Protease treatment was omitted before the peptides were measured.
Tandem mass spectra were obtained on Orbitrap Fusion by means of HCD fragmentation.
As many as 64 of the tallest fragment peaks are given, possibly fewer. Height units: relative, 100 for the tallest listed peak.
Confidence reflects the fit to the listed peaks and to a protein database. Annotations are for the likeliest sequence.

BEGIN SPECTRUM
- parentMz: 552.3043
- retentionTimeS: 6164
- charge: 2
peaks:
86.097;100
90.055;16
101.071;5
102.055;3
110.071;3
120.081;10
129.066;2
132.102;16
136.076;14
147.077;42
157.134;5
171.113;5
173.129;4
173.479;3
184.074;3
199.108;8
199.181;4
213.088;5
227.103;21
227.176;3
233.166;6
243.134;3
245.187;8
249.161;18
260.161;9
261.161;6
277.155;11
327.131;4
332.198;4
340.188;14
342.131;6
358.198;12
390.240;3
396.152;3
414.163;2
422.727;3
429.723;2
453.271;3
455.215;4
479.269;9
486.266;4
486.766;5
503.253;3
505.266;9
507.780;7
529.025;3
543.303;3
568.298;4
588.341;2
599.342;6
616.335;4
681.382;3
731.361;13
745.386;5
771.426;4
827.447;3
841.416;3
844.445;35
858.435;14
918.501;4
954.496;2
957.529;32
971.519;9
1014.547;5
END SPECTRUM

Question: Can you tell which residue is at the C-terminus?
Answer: A = alanine.

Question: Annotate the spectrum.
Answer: y1 = 90.055 | y2 = 147.077 | y3 = 260.161 | y6 = 599.342 | y8 = 827.447 | b2 = 277.155 | b3 = 390.240 | b4 = 505.266 | b6 = 731.361 | b7 = 844.445 | b8 = 957.529 | b9 = 1014.547 | y2-H2O = 129.066 | a2 = 249.161 | precursor-H2O++ = 543.303 | int(LG) = 171.113 | int(PE-CO) = 199.108 | int(IL-CO) = 199.181 | int(DP) = 213.088 | int(PE) = 227.103 | int(IL) = 227.176 | int(EL) = 243.134 | int(PEL) = 340.188 | int(DPE) = 342.131 | int(PELL) = 453.271 | int(LDPE) = 455.215 | imm(L/I) = 86.097 | imm(E) = 102.055 | imm(Y) = 136.076

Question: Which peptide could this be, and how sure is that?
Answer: YILDPELLGA 0.99

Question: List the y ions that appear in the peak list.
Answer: y1, y2, y3, y6 and y8.

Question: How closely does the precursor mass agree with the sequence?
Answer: Since the calculated m/z is 552.3028, the error works out to +2.7 ppm.

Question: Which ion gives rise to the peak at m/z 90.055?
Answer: m/z 90.055 is y1: the last residue (A), charge 1+.

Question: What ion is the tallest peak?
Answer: m/z 86.097 corresponds to imm(L/I), i.e. the immonium ion of leucine or isoleucine.